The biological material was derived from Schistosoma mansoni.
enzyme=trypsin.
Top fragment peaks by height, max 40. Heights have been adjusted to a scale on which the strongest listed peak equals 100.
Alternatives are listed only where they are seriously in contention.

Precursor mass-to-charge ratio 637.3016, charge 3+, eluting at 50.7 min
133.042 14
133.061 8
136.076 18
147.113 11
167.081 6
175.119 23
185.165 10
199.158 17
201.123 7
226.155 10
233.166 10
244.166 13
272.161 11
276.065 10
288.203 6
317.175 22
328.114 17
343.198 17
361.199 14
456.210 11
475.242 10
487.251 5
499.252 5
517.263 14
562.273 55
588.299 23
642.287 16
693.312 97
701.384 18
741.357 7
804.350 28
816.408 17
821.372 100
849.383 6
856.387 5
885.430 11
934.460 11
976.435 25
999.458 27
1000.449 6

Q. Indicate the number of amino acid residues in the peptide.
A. 16 amino acid residues.

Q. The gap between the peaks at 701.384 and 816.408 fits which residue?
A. They sit 115.024 apart, and that matches aspartate (D) (residue mass 115.027).

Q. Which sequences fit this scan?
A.
#1 SSDKVAIDC[Carbamidomethyl]LQMSNWR [99%]

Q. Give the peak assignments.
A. Imm-C(cam) at 133.04, y1 at 175.12, internal-DC[Carbamidomethyl] at 276.07, internal-DKV at 343.20, y2 at 361.20, y3 at 475.24, b5-H2O at 499.25, b5 at 517.26, y4 at 562.27, b6 at 588.30, y5 at 693.31, b7 at 701.38, y6-NH3 at 804.35, b8 at 816.41, y6 at 821.37, y7 at 934.46, b9 at 976.44